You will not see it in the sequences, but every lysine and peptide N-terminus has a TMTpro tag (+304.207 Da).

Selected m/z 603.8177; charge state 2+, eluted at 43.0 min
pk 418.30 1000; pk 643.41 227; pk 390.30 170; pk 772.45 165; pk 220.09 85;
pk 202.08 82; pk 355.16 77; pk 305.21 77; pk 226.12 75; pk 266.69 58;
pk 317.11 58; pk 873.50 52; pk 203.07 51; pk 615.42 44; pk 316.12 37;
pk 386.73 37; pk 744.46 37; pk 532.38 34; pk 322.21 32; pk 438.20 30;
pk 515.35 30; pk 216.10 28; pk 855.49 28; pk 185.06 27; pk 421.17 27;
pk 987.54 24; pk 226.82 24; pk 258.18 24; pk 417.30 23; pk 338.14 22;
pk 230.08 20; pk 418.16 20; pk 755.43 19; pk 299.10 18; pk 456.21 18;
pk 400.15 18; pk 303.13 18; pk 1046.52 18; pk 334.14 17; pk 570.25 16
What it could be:
#1 LPQETNSN, 99%
Modifications: only the fixed ones; Chemical formula: C44[13C]7H84N12[15N]2O19; Calculated monoisotopic mass: 1205.6213 Da; Mass error: -0.4 ppm; Explained intensity: 86%; Backbone bonds with an ion: 6 of 7; Organism: Bdellovibrio bacteriovorus; Measured neutral mass: 1205.621 Da; Order taken from the database: S7-N8
Ions assigned: y2-H2O+ = 202.08, y2-NH3+ = 203.07, internal TN = 216.10, y2+ = 220.09, internal PQ = 226.12, internal TNS = 303.13, intact tag = 305.21, y3-H2O+ = 316.12, y3-NH3+ = 317.11, y3+ = 334.14, internal PQE = 355.16, a1+ = 390.30, y4-NH3+ = 418.16, b1+ = 418.30, internal PQET = 456.21, b2+ = 515.35, internal PQETN = 570.25, a3+ = 615.42, b3+ = 643.41, a4+ = 744.46, b4-NH3+ = 755.43, b4+ = 772.45, b5-H2O+ = 855.49, b5+ = 873.50, b6+ = 987.54

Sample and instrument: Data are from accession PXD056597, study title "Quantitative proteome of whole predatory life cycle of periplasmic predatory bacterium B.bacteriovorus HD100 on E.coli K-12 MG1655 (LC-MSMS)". The biological material was derived from Bdellovibrio bacteriovorus HD100. Experimental condition: strain: HD100 and K-12 MG1655; material: cell pellet; genotype: wild type; medium: Ca/HEPES buffer. Digest: trypsin. Run on Orbitrap Fusion Lumos.